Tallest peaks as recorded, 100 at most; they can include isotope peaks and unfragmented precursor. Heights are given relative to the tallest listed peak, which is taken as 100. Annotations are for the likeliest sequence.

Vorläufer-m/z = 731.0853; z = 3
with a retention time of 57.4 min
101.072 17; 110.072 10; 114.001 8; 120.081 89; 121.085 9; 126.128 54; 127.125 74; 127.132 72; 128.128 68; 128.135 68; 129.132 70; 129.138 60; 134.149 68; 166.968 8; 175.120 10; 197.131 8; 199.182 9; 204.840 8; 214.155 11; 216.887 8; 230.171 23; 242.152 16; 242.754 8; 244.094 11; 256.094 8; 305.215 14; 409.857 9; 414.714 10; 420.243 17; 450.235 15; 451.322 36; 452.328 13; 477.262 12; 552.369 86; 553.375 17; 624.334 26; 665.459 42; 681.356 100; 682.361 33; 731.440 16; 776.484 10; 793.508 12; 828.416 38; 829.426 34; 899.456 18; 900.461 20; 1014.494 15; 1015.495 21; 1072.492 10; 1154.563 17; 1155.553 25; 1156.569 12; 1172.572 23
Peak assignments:
| m/z | ion |
|---|---|
| 451.322 | y1 |
| 552.369 | y2 |
| 665.459 | y3 |
| 793.508 | y4 |
| 420.243 | b1 |
| 477.262 | b2 |
| 624.334 | b3 |
| 681.356 | b4 |
| 828.416 | b5 |
| 899.456 | b6 |
| 1014.494 | b7 |
| 1172.572 | b9 |
| 776.484 | y4-NH3 |
| 1154.563 | b9-H2O |
| 214.155 | LQ-CO internal |
| 242.152 | LQ internal |
| 244.094 | ADG internal |
| 101.072 | Q immonium |
| 120.081 | F immonium |
| 305.215 | cleaved tag |
| 126.128 | tag reporter |
| 127.125 | tag reporter |
| 127.132 | tag reporter |
| 128.128 | tag reporter |
| 128.135 | tag reporter |
| 129.132 | tag reporter |
| 129.138 | tag reporter |
| 134.149 | tag reporter |
| 121.085 | F immonium M+1 |
| 452.328 | y1 M+1 |
| 553.375 | y2 M+1 |
| 682.361 | b4 M+1 |
| 829.426 | b5 M+1 |
| 900.461 | b6 M+1 |
Candidate: (+304.21)-DGFGFADGTLLQLTK(+304.21) (99%)
Molecular formula: C88[13C]14H161N19[15N]4O29
Mass error: +7.3 ppm
Share of listed intensity explained: 85%
Bond coverage: 12 of 14
Source protein: Ectonucleoside triphosphate diphosphohydrolase 5 (Entpd5, Q9WUZ9)
Organism: Mus musculus
Measured neutral mass: 2190.234 Da
Residues the ladder does not order: G8-T9

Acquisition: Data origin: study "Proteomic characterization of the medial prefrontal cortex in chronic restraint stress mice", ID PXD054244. Species: Mus musculus. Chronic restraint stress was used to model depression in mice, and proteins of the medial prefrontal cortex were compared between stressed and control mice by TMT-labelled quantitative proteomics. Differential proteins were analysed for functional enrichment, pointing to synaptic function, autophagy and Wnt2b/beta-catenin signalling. Recorded for this sample: material: medial prefrontal cortex. Proteins were proteolysed with trypsin. The mass spectrometer used for acquisition was Orbitrap Fusion Lumos.